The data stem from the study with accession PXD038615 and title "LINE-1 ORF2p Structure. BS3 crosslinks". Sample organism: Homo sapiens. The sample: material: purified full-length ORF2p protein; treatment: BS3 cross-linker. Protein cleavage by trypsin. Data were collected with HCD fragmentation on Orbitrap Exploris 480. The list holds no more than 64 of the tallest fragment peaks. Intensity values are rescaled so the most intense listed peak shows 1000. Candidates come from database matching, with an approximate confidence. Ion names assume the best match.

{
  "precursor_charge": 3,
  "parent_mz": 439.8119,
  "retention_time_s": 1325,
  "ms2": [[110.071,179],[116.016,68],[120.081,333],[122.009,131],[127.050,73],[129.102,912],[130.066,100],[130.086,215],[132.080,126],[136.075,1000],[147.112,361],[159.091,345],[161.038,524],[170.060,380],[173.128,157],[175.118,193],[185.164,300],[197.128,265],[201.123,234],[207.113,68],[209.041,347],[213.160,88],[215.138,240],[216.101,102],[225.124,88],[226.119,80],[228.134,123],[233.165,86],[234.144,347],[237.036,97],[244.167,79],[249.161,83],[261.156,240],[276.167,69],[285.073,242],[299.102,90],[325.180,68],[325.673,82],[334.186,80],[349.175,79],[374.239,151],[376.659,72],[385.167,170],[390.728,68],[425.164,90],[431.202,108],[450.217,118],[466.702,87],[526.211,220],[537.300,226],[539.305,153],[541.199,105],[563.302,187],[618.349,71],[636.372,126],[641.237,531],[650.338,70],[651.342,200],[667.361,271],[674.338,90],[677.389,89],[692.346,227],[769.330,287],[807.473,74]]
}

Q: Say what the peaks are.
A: 136.075 Y immonium, 175.118 y1, 209.041 a2, 237.036 b2, 276.167 y2, 376.659 y6-17^2, 385.167 y6^2, 425.164 y3, 466.702 y7^2, 526.211 y4, 541.199 y8^2, 641.237 y5, 769.330 y6

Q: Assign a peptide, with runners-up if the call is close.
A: SC(mmts)C(mmts)YKDTC(mmts)TR [0.99]

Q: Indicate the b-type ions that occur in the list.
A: b2.

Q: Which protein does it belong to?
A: LINE-1 retrotransposable element ORF2 protein (O00370), residues 1186 to 1195.

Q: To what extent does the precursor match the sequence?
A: The theoretical m/z is 439.8123, which gives an error of -0.9 ppm.